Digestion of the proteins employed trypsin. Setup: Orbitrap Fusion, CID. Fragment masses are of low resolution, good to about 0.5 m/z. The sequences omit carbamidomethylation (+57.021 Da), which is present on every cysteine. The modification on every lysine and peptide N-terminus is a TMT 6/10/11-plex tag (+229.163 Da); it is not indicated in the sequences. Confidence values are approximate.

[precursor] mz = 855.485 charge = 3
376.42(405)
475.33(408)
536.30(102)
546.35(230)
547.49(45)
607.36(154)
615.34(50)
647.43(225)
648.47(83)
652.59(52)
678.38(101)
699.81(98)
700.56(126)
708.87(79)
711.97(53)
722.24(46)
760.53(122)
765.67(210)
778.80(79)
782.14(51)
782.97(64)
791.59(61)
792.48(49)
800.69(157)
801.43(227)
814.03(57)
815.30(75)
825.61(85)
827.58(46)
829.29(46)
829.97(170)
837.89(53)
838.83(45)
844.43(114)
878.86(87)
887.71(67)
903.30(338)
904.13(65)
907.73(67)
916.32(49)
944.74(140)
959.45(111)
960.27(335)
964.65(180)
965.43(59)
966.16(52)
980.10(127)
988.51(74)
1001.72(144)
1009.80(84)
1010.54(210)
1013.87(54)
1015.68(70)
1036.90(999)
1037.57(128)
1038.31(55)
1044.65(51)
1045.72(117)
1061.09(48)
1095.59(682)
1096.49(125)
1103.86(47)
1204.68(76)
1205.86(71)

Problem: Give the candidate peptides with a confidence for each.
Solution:
- AATAAAETGAGDSLLAGFITAVK	almost certain, 99%

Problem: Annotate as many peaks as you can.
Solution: y1 at 376.42, y2 at 475.33, y3 at 546.35, y4 at 647.43, y5 at 760.53, y6 at 907.73, y7 at 964.65, b5 at 615.34, b10 at 1044.65, b14++ at 708.87, b15++ at 765.67, b18++ at 903.30, b19++ at 959.45, b21++ at 1045.72, b14-H2O++ at 699.81, b21-H2O++ at 1036.90, y3 13C at 547.49, y4 13C at 648.47